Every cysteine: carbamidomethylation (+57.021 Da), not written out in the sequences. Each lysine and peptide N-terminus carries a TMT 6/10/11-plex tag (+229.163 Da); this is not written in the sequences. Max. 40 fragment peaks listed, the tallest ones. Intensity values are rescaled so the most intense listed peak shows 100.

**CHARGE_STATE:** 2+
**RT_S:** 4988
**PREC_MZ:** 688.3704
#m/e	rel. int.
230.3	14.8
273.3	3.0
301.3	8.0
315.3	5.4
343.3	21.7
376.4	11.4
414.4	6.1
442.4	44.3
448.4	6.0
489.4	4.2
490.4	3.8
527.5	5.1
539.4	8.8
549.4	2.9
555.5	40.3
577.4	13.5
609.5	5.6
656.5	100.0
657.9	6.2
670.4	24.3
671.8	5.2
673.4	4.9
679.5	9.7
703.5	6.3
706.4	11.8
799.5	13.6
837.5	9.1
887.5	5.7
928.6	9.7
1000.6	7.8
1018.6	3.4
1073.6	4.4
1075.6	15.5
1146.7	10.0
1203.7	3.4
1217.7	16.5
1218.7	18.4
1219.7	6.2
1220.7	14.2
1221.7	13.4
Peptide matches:
1) AFEEMYK [confident]
Elemental formula: C58[13C]8H100N10[15N]2O17S; Calculated monoisotopic mass: 1374.7259 Da; Mass error: +0.2 ppm; Share of listed intensity explained: 30%; Cleavages seen: 6 of 6; Precursor neutral mass: 1374.726 Da
Ions assigned: a1 273.3 | b1 301.3 | y1 376.4 | b2 448.4 | y2 539.4 | a3 549.4 | b3 577.4 | y3 670.4 | parent-H2O^2 679.5 | b4 706.4 | y4 799.5 | b5 837.5 | y5 928.6 | b6 1000.6 | y6 1075.6

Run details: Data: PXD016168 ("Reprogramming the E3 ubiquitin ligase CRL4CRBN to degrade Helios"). The sample was prepared from Homo sapiens. Sample conditions: run type: fraction series; strain: Jurkat; material: cells; health: T-cell acute lymphoblastic leukemia cell line; time: 4 hours; tmt channels: vehicle (DMSO) x3, ALV1 1 µM, ALV2 1 µM; fraction: 16. The proteins were cleaved with trypsin. The mass spectrometer used was Orbitrap Fusion Lumos, with CID as the fragmentation method. Expect fragment mass errors of up to 0.5 m/z.